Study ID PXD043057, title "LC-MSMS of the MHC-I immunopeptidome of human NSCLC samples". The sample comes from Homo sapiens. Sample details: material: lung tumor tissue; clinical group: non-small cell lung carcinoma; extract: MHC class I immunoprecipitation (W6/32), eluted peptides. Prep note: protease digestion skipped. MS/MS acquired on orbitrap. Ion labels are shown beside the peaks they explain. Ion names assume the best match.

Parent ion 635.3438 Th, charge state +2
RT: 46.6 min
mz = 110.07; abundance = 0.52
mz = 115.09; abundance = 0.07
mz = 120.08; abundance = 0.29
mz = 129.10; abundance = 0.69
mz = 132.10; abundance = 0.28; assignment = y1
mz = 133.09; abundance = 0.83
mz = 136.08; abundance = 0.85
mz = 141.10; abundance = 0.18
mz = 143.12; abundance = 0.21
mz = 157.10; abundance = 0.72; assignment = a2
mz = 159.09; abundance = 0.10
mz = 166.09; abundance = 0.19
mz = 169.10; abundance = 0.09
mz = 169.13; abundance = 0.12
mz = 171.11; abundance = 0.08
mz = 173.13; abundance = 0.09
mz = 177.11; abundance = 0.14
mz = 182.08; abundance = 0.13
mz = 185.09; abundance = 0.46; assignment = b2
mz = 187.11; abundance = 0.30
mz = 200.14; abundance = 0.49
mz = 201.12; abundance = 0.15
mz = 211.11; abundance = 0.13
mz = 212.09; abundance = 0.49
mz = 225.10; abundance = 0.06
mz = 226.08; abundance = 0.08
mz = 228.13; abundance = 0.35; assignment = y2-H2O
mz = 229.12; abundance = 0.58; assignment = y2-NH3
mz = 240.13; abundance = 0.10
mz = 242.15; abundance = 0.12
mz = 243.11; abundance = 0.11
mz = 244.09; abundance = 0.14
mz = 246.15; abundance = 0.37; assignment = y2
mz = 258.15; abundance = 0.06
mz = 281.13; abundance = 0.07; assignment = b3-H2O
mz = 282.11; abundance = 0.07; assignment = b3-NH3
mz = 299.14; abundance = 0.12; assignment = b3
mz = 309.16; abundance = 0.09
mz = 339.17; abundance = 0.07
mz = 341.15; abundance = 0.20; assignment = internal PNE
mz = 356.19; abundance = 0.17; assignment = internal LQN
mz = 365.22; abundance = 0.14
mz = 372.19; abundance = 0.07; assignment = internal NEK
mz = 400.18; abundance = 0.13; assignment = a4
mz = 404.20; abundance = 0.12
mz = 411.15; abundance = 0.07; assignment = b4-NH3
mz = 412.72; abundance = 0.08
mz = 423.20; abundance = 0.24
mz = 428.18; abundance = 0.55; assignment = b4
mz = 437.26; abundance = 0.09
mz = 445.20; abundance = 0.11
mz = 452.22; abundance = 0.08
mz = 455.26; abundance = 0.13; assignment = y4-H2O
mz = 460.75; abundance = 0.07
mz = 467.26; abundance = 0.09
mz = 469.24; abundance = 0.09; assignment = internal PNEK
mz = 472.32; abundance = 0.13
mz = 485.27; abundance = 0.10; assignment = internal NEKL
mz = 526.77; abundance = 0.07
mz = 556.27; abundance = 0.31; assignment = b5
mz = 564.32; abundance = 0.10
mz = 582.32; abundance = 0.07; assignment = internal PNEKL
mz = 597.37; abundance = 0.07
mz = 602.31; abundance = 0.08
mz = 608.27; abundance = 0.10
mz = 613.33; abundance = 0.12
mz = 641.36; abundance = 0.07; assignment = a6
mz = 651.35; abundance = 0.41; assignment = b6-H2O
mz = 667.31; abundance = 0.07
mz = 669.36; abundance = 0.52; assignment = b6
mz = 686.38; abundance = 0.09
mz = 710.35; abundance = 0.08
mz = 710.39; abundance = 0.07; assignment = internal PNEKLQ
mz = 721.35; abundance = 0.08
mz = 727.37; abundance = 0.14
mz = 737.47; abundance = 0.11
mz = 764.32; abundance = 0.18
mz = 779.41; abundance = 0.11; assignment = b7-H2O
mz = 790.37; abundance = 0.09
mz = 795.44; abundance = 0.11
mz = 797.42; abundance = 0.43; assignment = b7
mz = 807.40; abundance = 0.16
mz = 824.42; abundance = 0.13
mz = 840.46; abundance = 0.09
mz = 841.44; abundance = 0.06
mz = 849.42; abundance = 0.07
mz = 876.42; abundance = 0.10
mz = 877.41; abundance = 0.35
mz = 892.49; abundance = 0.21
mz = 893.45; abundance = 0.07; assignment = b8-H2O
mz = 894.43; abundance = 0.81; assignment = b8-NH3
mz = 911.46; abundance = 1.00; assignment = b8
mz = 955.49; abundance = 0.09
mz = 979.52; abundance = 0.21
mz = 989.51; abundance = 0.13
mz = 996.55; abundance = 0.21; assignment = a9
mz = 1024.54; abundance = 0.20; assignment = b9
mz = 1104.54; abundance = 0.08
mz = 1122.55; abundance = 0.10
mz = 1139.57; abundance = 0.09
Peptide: SPNEKLQNINL
Confidence: very high, 99%
Next best: none
Molecular formula: C54H92N16O19 | Calculated mass: 1268.6725 Da | Precursor error: +0.5 ppm | Backbone bonds with an ion: 9 of 10 | From protein: Hypoxia-inducible factor 1-alpha (HIF1A, Q16665) | Location: 438-448 | Observed mass: 1268.673 Da | Stretches of unproven order: S1-P2